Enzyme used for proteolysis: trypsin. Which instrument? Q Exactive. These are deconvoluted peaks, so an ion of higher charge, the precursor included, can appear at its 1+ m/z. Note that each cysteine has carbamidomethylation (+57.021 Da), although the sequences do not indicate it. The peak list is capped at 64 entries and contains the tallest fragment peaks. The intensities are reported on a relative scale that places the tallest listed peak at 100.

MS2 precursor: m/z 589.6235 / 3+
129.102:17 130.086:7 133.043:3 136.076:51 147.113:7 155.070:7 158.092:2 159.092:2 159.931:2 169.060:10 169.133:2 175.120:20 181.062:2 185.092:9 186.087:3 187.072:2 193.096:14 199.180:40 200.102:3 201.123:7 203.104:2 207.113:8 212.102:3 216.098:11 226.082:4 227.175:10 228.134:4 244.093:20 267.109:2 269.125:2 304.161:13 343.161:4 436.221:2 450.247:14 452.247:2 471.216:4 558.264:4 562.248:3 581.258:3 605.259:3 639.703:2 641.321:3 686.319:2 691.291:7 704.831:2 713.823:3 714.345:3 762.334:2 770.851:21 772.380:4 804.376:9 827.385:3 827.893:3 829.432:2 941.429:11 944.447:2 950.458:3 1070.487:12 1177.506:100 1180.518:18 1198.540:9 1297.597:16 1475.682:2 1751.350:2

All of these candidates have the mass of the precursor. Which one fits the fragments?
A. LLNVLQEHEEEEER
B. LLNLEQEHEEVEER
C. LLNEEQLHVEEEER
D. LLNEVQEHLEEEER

LLNEVQEHLEEEER, option D. Matched b and y ions per candidate: 8 for A, 6 for B, 9 for C and 14 for D.

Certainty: very high, 99%
Peaks accounted for:
- 158.092: y1-17
- 175.120: y1
- 199.180: a2
- 227.175: b2
- 304.161: y2
- 343.161: internal NEV
- 452.247: b4-18
- 471.216: y7(2+)
- 562.248: y4
- 691.291: y5
- 704.831: y11-18(2+)
- 713.823: y11(2+)
- 762.334: y12-17(2+)
- 770.851: y12(2+)
- 804.376: y6
- 827.385: y13(2+)
- 827.893: y13(2+) 13C
- 941.429: y7
- 1070.487: y8
- 1180.518: y9-18
- 1198.540: y9
- 1297.597: y10